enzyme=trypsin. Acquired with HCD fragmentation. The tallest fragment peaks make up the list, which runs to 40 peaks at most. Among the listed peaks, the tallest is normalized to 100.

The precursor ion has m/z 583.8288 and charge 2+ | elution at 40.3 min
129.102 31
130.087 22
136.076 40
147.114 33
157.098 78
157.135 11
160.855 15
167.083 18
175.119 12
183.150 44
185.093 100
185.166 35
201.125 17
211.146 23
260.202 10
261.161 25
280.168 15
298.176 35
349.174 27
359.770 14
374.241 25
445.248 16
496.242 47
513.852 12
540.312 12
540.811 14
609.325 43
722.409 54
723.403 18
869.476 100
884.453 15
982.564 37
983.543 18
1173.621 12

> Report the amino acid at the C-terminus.
Arginine, symbol R.

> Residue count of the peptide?
9 residues long.

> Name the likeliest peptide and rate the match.
SPLFIFMRR
Confidence: confident, 99%
Other contenders: none close

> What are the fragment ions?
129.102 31 none
130.087 22 none
136.076 40 none
147.114 33 none
157.098 78 a2
157.135 11 none
160.855 15 none
167.083 18 b2-H2O
175.119 12 y1
183.150 44 int PL-CO
185.093 100 b2
185.166 35 none
201.125 17 none
211.146 23 int PL
260.202 10 none
261.161 25 int LF
280.168 15 b3-H2O
298.176 35 b3
349.174 27 none
359.770 14 none
374.241 25 int LFI
445.248 16 b4
496.242 47 none
513.852 12 none
540.312 12 y8²⁺
540.811 14 y8²⁺ iso1
609.325 43 y4
722.409 54 y5
723.403 18 none
869.476 100 y6
884.453 15 none
982.564 37 y7
983.543 18 none
1173.621 12 none

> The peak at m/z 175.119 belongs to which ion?
The peak at m/z 175.119 is the ion y1, which here means the last residue (R), charge 1+.

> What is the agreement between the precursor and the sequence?
m/z (calc) = 583.8288; error = 0.0 ppm.

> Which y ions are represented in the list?
y1, y4, y5, y6, y7 and y8.

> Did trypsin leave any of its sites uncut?
1 (after R8).